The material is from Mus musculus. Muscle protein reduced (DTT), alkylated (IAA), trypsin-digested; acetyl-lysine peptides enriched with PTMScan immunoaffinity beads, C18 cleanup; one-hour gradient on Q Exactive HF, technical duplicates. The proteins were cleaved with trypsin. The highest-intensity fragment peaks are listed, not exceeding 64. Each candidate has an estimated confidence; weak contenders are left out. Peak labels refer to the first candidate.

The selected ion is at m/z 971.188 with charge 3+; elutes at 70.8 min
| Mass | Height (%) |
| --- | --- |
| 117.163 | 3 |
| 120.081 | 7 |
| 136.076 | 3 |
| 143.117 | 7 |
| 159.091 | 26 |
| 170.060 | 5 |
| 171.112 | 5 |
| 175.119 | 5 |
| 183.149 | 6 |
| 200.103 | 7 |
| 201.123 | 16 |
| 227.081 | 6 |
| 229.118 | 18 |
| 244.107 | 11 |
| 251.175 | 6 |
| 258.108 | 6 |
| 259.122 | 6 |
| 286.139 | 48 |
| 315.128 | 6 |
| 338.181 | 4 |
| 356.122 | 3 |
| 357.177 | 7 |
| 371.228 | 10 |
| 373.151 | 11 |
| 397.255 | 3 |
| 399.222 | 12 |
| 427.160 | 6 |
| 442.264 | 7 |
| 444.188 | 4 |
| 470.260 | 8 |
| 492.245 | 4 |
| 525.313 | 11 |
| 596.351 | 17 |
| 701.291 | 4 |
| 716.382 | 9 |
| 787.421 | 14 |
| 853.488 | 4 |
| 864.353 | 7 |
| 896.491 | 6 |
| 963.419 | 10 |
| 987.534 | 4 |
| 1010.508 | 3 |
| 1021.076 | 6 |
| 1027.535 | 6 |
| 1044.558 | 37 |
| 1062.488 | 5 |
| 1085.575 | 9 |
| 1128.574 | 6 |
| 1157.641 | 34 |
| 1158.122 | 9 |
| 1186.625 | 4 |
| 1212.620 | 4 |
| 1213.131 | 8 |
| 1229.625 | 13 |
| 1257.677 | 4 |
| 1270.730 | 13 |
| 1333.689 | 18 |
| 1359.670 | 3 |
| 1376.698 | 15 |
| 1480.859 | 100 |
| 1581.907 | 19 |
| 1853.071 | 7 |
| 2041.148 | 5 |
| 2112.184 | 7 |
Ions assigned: y1 at 175.119 | y2 at 338.181 | y5 at 716.382 | y6 at 787.421 | y8 at 987.534 | y9 at 1044.558 | y10 at 1157.641 | y11 at 1270.730 | y13 at 1480.859 | y14 at 1581.907 | y16 at 1853.071 | y18 at 2041.148 | y18++ at 1021.076 | y19 at 2112.184 | b2 at 229.118 | b3 at 286.139 | b4 at 399.222 | b5 at 470.260 | y9-NH3 at 1027.535 | y22-NH3++ at 1213.131 | b23-H2O++ at 1158.122 | a2 at 201.123 | a4 at 371.228 | a5 at 442.264 | int LG at 171.112 | int AQ at 200.103 | int AQD at 315.128 | imm Y at 136.076 | imm K(ac) at 143.117
Proposed peptide: DLGLAQDSATSTK[+42.0106]TPILLGSLAHQIYR
Est. probability: 0.99
Monoisotopic mass: 2910.5451 Da; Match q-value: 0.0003; From protein: 3-hydroxyisobutyrate dehydrogenase, mitochondrial (Hibadh, Q99L13); Protein's organism: Mus musculus; Precursor neutral mass: 2910.542 Da; Order not shown by the fragments: D1-L2, Q6-S8, T10-S11, T12-K13, P15-I16, S20-L21, H23-I25